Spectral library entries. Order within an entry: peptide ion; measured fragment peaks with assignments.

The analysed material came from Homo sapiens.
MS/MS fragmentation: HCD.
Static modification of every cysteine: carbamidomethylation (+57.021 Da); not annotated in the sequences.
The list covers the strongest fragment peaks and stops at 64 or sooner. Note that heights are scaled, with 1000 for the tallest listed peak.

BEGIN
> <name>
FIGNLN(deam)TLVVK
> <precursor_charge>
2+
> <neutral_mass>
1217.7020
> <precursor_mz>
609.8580
86.097	637 Imm-L/I
91.058	16
101.071	33
110.071	23
120.081	669 Imm-F
129.102	55 y1-H2O
130.086	33 y1-NH3
136.076	19
143.118	16 IG-CO internal
147.113	86 y1
167.055	19
171.112	19 IG internal
172.072	22 GN internal
175.119	19
197.129	16
233.165	1000 a2
239.095	67
246.181	76 y2
261.160	171 b2
285.010	29
285.156	31 IGN internal
299.062	49
312.155	16 LN(deam)T-H2O internal
314.208	17 TLV internal
318.181	27 b3
330.166	27 LN(deam)T internal
345.249	62 y3
355.069	248
373.081	23
387.204	29
400.182	15 GNLN(deam) internal
401.217	21
415.037	25
418.997	21
429.234	24 N(deam)TLV internal
432.224	15 b4
458.336	33 y4
484.206	14
501.229	19
541.315	20
559.381	72 y5
569.296	15
579.275	19
586.319	14
596.305	27
597.343	80
614.312	60
668.358	19
674.409	94 y6
695.370	28
696.355	60
708.367	14
713.382	53
787.494	57 y7
795.423	22
812.449	22
882.495	26
901.534	55 y8
940.539	15 y9-H2O
941.532	32 y9-NH3
958.556	651 y9
969.518	14
993.522	14
1071.642	37 y10
END
Conf.: 99%